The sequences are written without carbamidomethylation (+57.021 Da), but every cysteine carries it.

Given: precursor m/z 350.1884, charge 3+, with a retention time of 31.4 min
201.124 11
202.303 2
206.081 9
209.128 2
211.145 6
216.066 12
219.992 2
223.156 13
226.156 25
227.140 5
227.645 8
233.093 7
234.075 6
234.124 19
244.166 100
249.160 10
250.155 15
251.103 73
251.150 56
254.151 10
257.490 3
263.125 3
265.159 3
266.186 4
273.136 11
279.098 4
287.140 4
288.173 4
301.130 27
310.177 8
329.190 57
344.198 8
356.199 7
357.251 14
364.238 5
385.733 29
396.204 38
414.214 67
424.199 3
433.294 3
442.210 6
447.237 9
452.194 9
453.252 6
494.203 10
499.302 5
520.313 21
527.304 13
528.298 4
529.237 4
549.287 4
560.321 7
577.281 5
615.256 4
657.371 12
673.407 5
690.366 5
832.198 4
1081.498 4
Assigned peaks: 244.166 [y2], 357.251 [y3], 520.313 [y4], 657.371 [y5], 329.190 [y5²⁺], 385.733 [y6²⁺], 257.490 [y6³⁺], 279.098 [b2], 529.237 [b4], 226.156 [y2-H2O], 227.140 [y2-NH3], 251.103 [a2], 414.214 [internal-YLH], 577.281 [internal-YLHY]
Top hit: DYLHYLPK (confidence 0.99)
Mass error: +4.2 ppm
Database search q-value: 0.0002
Neutral mass: 1047.543 Da

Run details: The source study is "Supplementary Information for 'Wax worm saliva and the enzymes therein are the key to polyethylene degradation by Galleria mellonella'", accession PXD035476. The sample material stems from Galleria mellonella. Sample conditions: material: saliva; time: larva; medium: beeswax. The digestion used trypsin. Recorded on Q Exactive HF.